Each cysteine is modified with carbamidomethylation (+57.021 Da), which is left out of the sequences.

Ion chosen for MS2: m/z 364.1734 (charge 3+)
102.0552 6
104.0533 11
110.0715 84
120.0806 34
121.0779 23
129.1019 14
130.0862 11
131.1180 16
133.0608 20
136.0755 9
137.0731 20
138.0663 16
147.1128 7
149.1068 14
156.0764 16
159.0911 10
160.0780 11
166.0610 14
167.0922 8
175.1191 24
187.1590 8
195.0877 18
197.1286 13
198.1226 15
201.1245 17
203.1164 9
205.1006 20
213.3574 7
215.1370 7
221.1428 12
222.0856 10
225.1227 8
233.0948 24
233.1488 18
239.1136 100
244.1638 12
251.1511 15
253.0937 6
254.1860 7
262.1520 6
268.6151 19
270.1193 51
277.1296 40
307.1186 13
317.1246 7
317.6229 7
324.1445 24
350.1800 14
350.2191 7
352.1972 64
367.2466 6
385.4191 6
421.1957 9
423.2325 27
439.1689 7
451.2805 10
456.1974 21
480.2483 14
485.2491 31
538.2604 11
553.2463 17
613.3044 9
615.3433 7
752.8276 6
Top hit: THLADPWHN, 99%
Modified residues: none
Formula: C49H67N15O14
Share of listed intensity explained: 47%
Bonds covered: 7 of 8
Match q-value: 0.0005
Observed mass: 1089.498 Da
Cleavage: one end was not made by the enzyme
Assignments: y1 at 133.0608, y2 at 270.1193, y3 at 456.1974, y4 at 553.2463, y4 2+ at 277.1296, b2 at 239.1136, b3 at 352.1972, b4 at 423.2325, b5 at 538.2604, y2-NH3 at 253.0937, y3-NH3 at 439.1689, y4-NH3 2+ at 268.6151, b4-H2O 2+ at 203.1164, int(HL) at 251.1511, int(WH) at 324.1445, int(PWH) at 421.1957, imm H at 110.0715, imm W at 159.0911

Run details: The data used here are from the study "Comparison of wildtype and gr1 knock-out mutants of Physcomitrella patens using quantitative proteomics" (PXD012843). The material is from Physcomitrium patens. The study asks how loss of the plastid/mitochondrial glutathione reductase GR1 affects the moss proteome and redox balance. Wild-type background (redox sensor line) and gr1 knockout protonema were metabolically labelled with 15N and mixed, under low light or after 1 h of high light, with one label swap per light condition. Sample conditions: material: protonema; treatment: high light; time: 1 h; mixed genotypes: wild type background (plastid roGFP2 sensor line) and gr1 knockout. Protease used: trypsin. Spectra were recorded on Q Exactive using HCD fragmentation.